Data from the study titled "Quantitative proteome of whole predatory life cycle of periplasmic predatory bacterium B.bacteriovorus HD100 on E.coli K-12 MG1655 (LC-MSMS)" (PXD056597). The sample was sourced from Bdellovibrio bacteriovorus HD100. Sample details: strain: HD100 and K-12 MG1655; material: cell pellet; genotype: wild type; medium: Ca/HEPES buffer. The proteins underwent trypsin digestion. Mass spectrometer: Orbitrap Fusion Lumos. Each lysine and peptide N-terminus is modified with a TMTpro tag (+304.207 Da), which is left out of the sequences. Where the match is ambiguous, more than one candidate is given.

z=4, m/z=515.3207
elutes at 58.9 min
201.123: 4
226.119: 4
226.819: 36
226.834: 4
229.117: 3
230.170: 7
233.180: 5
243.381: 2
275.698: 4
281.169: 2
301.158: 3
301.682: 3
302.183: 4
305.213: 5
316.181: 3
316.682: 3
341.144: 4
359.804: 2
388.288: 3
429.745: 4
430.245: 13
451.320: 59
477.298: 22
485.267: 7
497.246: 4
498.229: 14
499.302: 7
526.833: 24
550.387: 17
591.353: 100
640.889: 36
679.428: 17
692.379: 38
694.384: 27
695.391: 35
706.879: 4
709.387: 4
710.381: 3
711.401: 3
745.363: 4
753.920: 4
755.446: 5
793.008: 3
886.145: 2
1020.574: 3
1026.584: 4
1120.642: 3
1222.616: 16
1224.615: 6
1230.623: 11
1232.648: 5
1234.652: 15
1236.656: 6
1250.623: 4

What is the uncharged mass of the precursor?
Applying (m/z − 1.00728) × 4 yields 2057.254 Da.

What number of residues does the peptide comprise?
10 residues.

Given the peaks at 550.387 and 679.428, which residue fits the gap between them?
That is a gap of 129.041, so it matches glutamate (E) (residue mass 129.043).

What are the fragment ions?
451.320  y1 +K
550.387  y2 +V
275.698  y2^2+
679.428  y3 +E
477.298  b3^2+ +KSE
526.833  b4^2+ +V
591.353  b5^2+ +E
640.889  b6^2+ +V
201.123  int. EV-28
229.117  int. EV
305.213  whole tag

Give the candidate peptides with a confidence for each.
  KSEVEVVEVK (very strong, 99%)

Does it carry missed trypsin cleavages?
The sequence shows 1: after K1.

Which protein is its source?
Lipoprotein (Bd1037, Q6MP30), residues 67 to 76.

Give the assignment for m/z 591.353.
The peak at m/z 591.353 belongs to b5^2+, i.e. the first 5 residues (KSEVE), charge 2+.